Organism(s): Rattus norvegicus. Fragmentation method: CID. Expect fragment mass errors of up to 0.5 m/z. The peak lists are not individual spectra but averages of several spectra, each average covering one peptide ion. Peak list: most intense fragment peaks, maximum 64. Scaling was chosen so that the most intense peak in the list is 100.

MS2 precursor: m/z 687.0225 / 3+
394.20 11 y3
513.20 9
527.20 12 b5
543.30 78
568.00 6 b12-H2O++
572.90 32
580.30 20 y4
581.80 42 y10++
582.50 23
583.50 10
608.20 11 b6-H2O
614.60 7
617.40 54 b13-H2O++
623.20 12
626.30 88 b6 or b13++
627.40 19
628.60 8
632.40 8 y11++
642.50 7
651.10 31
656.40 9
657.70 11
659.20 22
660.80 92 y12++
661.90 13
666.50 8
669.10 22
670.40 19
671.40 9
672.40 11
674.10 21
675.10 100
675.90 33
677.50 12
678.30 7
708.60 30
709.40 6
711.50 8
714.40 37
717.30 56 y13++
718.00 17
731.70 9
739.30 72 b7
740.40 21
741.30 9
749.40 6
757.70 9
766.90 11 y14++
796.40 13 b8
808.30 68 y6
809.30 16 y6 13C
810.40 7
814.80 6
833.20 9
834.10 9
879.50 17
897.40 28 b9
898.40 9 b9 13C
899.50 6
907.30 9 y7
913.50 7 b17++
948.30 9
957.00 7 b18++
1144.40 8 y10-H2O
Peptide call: VGEQIVIGTPGTVLDWC(cam)SK [99%]
Mods: carbamidomethylation on C17 | Elemental formula: C91H147N23O29S | Explained intensity: 46% | Order not fixed by the main ion series: V1-I5, P10-T12, L14-D15